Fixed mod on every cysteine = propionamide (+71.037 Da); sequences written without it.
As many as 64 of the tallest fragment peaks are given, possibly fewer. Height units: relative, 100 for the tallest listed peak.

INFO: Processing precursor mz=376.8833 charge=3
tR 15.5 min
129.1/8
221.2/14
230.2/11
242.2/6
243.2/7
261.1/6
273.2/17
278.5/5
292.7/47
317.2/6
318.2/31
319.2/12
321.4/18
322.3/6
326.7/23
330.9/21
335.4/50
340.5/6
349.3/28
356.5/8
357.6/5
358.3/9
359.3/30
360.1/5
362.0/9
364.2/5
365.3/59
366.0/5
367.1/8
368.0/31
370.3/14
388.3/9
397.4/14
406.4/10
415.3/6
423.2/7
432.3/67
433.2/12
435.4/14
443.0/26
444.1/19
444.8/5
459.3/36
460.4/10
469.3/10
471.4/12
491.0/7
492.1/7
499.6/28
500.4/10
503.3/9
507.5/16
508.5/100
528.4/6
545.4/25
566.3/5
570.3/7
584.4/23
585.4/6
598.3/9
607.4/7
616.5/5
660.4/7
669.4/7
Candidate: IKQVDLNGNK, very high, 99%
Elemental formula: C48H85N15O16; Monoisotopic mass: 1127.6299 Da; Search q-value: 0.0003
Peak identities: 242.2 b2 | 243.2 y2-H2O | 261.1 y2 | 273.2 y5^2 | 292.7 b5^2 | 318.2 y3 | 330.9 y6^2 | 349.3 b6^2 | 370.3 b3 | 397.4 b7-H2O^2 | 406.4 b7^2 | 432.3 y4 | 433.2 y4 iso1 | 469.3 b4 | 508.5 y9^2 | 528.4 y5-NH3 | 545.4 y5 | 566.3 b5-H2O | 584.4 b5 | 585.4 b5 iso1 | 660.4 y6

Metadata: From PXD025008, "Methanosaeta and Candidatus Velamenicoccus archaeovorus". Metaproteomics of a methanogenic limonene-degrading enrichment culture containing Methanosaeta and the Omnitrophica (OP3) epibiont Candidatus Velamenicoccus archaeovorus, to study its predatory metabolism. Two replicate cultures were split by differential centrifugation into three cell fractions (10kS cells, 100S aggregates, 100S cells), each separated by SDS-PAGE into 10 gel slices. The peptides result from digestion with trypsin. Instrument: LTQ Orbitrap Velos (fragmentation by CID). Fragment masses are of low resolution, good to about 0.5 m/z.